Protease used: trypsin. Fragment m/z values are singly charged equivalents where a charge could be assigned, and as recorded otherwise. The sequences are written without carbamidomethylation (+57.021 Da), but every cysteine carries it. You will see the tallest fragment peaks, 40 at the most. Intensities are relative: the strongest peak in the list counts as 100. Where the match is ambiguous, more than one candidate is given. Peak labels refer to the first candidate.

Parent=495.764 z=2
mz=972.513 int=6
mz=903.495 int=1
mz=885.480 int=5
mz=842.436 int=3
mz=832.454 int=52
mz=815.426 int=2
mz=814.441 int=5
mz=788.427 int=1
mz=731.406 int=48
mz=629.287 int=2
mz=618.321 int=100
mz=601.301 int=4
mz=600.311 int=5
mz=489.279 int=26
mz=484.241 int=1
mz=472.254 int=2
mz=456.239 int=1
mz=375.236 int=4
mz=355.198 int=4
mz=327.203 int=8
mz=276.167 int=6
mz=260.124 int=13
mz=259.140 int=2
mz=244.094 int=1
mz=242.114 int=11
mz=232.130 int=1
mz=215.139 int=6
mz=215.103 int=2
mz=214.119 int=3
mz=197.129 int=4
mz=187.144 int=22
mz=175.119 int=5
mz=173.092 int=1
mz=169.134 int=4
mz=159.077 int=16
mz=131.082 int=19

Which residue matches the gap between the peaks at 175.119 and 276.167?
Subtraction gives 101.048, which matches the residue mass of threonine (T) (101.048).

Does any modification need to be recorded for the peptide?
No modifications to list.

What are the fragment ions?
| m/z | ion |
|---|---|
| 131.082 | a2 |
| 159.077 | b2 |
| 173.092 | internal-AT |
| 175.119 | y1 |
| 187.144 | internal-TI-28 |
| 197.129 | internal-TI-18 |
| 214.119 | internal-NV |
| 215.139 | internal-TI |
| 232.130 | a3 |
| 242.114 | b3-18 |
| 244.094 | internal-EN |
| 259.140 | y2-17 |
| 260.124 | b3 |
| 276.167 | y2 |
| 355.198 | b4-18 |
| 375.236 | y3 |
| 472.254 | y4-17 |
| 484.241 | b5-18 |
| 489.279 | y4 |
| 600.311 | y5-18 |
| 601.301 | y5-17 |
| 618.321 | y5 |
| 731.406 | y6 |
| 814.441 | y7-18 |
| 815.426 | y7-17 |
| 832.454 | y7 |
| 885.480 | y8-18 |
| 903.495 | y8 |

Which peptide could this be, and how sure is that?
SATIENVTR
Assignment confidence: very high

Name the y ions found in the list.
y1, y2, y3, y4, y5, y6, y7 and y8.